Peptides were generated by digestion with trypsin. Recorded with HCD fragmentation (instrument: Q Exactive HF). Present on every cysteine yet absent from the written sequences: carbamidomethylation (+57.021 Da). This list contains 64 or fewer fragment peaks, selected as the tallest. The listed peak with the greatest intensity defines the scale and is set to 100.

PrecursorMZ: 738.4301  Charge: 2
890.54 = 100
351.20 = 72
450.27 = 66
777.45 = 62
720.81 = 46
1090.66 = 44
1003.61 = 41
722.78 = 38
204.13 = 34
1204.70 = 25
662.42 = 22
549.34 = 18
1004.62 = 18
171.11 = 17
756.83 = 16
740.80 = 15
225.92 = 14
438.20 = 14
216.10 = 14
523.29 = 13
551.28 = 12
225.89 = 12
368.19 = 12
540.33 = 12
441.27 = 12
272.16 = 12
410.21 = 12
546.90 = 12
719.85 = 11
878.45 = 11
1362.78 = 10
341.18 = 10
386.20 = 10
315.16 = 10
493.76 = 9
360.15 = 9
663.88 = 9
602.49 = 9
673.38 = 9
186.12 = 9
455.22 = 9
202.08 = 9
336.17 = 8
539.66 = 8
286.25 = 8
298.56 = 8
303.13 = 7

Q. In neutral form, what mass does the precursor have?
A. 1474.846 Da, the result of (m/z minus 1.00728) times 2.

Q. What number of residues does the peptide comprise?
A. The peptide has 14 residues.

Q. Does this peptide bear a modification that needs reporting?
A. No, none.

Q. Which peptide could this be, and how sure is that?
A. LGTNSLLDLVVFGK
Estimated probability: 99%
Runners-up: none found

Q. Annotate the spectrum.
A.
  171.11 b2
  186.12 y2-H2O
  202.08 NS internal
  204.13 y2
  216.10 TN internal
  272.16 b3
  303.13 TNS internal
  351.20 y3
  360.15 GTNS internal
  368.19 b4-H2O
  386.20 b4
  441.27 LDLV internal
  450.27 y4
  455.22 b5-H2O
  549.34 y5
  662.42 y6
  777.45 y7
  890.54 y8
  1090.66 y10
  1204.70 y11
  1362.78 y13

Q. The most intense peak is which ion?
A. Peak at m/z 890.54, assigned y8: the last 8 residues (LDLVVFGK), charge 1+.